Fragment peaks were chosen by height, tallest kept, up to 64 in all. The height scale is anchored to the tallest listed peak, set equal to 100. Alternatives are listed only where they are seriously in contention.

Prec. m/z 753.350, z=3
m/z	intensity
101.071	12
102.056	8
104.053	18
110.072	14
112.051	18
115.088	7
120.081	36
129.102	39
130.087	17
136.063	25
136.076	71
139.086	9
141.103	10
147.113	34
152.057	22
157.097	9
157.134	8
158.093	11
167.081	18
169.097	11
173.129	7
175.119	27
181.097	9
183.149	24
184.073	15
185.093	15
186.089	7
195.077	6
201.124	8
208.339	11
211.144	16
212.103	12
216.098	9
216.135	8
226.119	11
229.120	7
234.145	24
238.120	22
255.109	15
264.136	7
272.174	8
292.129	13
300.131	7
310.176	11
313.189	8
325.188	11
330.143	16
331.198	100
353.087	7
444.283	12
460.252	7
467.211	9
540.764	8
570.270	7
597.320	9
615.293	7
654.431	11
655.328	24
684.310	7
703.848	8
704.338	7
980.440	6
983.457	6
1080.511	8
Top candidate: unidentified
Measured neutral mass: 2257.028 Da

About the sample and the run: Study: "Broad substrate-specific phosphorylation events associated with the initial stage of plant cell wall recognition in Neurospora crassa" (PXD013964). The sample derives from Neurospora crassa. Sample conditions: strain: FGSC 2489; genotype: wild type; medium: Vogel's salts, pre-grown on 2% sucrose; treatment: glucomannodextrins; dose: 2 mM; time: 2 minute; extract: IMAC phosphopeptide enrichment. The experiment used Q Exactive as its mass spectrometer.